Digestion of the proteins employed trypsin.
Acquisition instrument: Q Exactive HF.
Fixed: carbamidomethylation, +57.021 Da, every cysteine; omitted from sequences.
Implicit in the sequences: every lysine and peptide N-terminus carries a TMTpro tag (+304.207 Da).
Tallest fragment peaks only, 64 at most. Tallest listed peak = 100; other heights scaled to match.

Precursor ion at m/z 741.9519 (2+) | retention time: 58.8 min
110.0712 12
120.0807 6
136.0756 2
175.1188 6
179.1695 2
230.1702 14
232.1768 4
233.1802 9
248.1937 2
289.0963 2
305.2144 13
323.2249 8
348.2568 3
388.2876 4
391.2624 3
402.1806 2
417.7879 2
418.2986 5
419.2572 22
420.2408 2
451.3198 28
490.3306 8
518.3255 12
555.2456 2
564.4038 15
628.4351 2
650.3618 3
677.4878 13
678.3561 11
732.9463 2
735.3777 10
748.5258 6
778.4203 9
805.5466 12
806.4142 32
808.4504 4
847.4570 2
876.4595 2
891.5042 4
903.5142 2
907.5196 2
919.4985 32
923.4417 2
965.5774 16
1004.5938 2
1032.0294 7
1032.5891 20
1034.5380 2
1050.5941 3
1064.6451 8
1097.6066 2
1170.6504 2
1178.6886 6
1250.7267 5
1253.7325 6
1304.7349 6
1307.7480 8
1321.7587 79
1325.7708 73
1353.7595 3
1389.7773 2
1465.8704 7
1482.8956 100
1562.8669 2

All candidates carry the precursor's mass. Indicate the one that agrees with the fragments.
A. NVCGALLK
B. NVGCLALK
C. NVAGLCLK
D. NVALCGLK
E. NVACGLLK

Pick A, NVCGALLK.

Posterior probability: 0.99
Identified fragments:
ion	m/z
precursor+	1482.8956
b6+	919.4985
b5+	806.4142
y1+	451.3198
b1+	419.2572
b7+	1032.5891
y6+	965.5774
y2+	564.4038
intact tag	305.2144
y3+	677.4878
y5+	805.5466
b2+	518.3255
b3+	678.3561
b4+	735.3777
a5+	778.4203
y7+	1064.6451
a2+	490.3306
y4+	748.5258
a6+	891.5042
a3+	650.3618
a1+	391.2624
internal CGA	289.0963
precursor-H2O++	732.9463
a7+	1004.5938
internal CGAL	402.1806